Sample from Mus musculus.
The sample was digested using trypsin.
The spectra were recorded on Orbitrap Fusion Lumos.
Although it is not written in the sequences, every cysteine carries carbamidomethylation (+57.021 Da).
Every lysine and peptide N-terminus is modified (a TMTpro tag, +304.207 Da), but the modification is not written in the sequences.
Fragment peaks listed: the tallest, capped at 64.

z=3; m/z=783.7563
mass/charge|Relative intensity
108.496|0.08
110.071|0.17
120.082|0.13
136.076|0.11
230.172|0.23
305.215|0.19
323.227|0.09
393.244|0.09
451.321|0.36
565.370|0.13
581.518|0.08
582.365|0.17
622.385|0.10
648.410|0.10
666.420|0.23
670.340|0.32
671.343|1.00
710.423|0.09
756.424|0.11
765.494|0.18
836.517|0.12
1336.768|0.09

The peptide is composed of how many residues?
Residue count: 15.

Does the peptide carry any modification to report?
None to report.

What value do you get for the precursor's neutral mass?
(m/z − 1.00728) × 3 = 2348.247 Da.

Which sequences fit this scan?
IFTVAQMDDNSIQMK, 99%

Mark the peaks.
451.321 is y1, 582.365 is y2, 710.423 is y3, 565.370 is b2, 666.420 is b3, 765.494 is b4, 836.517 is b5, 648.410 is b3-H2O, 120.082 is Imm-F, 305.215 is cleaved tag

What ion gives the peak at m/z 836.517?
mz=836.517; ion=b5; description=the first 5 residues (IFTVA), charge 1+

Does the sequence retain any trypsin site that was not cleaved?
The peptide contains none.